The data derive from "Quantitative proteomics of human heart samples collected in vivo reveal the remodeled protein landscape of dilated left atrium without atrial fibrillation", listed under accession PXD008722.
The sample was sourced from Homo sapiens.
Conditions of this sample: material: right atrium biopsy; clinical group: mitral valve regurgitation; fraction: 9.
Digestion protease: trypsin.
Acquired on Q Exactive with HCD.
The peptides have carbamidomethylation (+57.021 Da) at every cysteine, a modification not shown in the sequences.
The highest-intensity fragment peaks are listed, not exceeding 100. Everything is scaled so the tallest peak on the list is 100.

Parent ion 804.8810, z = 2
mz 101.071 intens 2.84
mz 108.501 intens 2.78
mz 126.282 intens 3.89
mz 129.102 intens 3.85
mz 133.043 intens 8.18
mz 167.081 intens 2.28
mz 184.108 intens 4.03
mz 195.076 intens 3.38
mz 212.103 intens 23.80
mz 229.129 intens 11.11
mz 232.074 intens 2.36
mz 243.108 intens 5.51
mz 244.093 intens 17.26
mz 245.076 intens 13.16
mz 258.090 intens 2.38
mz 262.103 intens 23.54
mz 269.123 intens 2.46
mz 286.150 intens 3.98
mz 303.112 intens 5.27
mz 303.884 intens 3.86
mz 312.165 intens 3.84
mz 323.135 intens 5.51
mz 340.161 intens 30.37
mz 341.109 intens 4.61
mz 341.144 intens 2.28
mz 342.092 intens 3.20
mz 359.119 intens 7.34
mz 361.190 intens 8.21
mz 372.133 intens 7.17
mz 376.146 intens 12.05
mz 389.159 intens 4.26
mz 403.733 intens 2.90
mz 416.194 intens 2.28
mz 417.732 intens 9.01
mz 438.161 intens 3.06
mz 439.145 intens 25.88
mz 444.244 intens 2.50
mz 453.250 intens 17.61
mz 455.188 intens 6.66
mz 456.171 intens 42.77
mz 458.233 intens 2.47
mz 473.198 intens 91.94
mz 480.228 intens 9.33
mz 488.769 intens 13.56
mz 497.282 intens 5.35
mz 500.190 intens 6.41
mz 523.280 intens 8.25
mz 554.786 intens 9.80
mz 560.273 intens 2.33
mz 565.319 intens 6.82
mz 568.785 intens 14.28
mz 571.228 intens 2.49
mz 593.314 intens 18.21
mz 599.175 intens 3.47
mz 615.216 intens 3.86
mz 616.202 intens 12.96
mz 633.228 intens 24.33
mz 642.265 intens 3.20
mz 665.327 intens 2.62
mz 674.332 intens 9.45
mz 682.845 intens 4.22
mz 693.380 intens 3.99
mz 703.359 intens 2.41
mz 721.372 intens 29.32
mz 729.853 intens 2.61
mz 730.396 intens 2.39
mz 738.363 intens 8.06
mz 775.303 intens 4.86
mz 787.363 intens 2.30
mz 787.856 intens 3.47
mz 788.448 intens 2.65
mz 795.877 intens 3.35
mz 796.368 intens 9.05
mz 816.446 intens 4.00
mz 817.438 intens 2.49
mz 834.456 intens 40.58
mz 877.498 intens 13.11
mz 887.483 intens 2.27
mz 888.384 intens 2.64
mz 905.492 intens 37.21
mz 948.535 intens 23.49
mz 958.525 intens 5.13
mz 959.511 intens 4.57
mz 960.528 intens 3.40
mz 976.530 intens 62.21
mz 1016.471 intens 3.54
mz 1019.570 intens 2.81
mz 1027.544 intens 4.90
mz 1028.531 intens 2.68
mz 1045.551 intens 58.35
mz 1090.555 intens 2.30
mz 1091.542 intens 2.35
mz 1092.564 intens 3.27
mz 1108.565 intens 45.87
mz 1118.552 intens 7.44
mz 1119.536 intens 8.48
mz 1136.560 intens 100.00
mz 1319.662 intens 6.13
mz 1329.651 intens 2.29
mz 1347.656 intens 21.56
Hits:
1) ERGHLQIAACPNQD	near certain
PTMs: only the fixed ones
Precursor mass error: +0.0 ppm
Matched intensity: 80%
Bonds covered: 11 of 13
Protein match: Superoxide dismutase [Mn], mitochondrial (SOD2, P04179)
Protein positions: 155-168
Protein's organism: Homo sapiens
Assigned peaks: immonium Q at 101.071, immonium C(cam) at 133.043, int PN-28 at 184.108, int PN at 212.103, int AC at 232.074, int NQ at 243.108, y2-18 at 244.093, y2-17 at 245.076, int CP at 258.090, y2 at 262.103, b2-17 at 269.123, b2 at 286.150, int AAC at 303.112, int PNQ at 340.161, y3-17 at 359.119, int CPN at 372.133, y3 at 376.146, int IAAC at 416.194, b7^2 at 417.732, b8-18^2 at 444.244, b8^2 at 453.250, y4-18 at 455.188, y4-17 at 456.171, y4 at 473.198, b4 at 480.228, b9^2 at 488.769, int CPNQ at 500.190, b10-17^2 at 560.273, a5 at 565.319, b10^2 at 568.785, b5 at 593.314, y5-18 at 615.216, y5-17 at 616.202, y5 at 633.228, b12-18^2 at 665.327, b12^2 at 674.332, a6 at 693.380, b6-18 at 703.359, b6 at 721.372, b13-17^2 at 729.853, b13^2 at 738.363, y7 at 775.303, prec-18^2 at 795.877, prec-17^2 at 796.368, b7-18 at 816.446, b7-17 at 817.438, b7 at 834.456, a8 at 877.498, b8-18 at 887.483, y8 at 888.384, b8 at 905.492, a9 at 948.535, b9-18 at 958.525, b9-17 at 959.511, b9 at 976.530, a10 at 1108.565, b10-18 at 1118.552, b10-17 at 1119.536, b10 at 1136.560, a12 at 1319.662, b12-18 at 1329.651, b12 at 1347.656